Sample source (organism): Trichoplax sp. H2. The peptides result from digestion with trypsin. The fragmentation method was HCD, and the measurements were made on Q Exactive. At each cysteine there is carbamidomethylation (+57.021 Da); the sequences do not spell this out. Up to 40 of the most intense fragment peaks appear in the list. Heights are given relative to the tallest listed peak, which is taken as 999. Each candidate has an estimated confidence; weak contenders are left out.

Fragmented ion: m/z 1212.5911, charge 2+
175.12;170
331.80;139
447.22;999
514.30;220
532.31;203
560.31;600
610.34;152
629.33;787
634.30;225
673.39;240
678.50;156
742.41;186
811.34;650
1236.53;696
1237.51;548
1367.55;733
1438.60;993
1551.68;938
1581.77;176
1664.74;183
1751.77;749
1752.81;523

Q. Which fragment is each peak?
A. y1 = 175.12 | y5 = 634.30 | y10 = 1236.53 | y11 = 1367.55 | y12 = 1438.60 | y13 = 1551.68 | y14 = 1664.74 | y15 = 1751.77 | b4 = 447.22 | b5 = 560.31 | b6 = 673.39 | b7-H2O = 742.41 | a5 = 532.31

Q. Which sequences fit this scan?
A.
- FLADIISILAMTQDEEGECLR | near certain

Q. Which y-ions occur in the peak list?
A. y1, y5, y10, y11, y12, y13, y14 and y15.

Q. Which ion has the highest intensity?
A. The m/z 447.22 peak is b4, meaning the first 4 residues (FLAD), charge 1+.